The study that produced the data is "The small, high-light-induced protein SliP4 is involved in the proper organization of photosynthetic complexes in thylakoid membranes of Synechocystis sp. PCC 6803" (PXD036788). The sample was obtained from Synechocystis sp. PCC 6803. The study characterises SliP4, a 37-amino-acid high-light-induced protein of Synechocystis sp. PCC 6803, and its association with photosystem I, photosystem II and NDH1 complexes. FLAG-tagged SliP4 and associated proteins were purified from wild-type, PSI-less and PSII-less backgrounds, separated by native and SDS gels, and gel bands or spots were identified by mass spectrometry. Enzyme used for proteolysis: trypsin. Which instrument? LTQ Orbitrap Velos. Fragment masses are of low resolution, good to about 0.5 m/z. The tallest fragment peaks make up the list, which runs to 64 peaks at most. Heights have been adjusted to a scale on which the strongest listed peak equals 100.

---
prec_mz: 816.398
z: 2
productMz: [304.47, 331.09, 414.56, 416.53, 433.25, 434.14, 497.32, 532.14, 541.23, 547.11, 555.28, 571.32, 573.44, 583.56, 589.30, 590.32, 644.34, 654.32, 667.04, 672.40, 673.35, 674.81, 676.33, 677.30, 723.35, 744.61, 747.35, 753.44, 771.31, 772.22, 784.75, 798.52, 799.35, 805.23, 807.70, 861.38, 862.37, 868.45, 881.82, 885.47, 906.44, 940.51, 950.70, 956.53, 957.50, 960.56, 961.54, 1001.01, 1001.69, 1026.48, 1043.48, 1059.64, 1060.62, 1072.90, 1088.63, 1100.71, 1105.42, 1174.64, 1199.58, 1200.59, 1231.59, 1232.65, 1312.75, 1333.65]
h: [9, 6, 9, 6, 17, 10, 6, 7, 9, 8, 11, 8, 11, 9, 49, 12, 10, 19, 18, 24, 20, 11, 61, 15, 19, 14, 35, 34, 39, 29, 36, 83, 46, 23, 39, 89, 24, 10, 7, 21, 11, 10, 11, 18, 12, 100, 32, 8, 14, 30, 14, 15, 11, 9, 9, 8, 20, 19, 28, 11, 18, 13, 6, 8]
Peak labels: 433.25 y3; 532.14 y4; 555.28 b6-H2O; 571.32 y5-H2O; 589.30 y5; 590.32 y5 M+1; 644.34 a7; 654.32 b7-H2O; 667.04 y13^2; 672.40 b7; 676.33 y6; 677.30 y6 M+1; 723.35 y14^2; 747.35 y7; 753.44 b8-H2O; 771.31 b8; 807.70 precursor-H2O^2; 861.38 y8; 862.37 y8 M+1; 868.45 b9-NH3; 885.47 b9; 956.53 b10; 957.50 b10 M+1; 960.56 y9; 961.54 y9 M+1; 1026.48 b11-NH3; 1043.48 b11; 1059.64 y10; 1060.62 y10 M+1; 1100.71 b12; 1174.64 y11; 1199.58 b13; 1200.59 b13 M+1; 1231.59 y12; 1232.65 y12 M+1
Putative IDs:
1. ADLTGDVVNASGVEER 99%
Formula: C66H110N20O28
Bond coverage: 12 of 15
Protein match: Slr0617 protein (slr0617, Q55858)
Protein positions: 107-122
Measured neutral mass: 1630.781 Da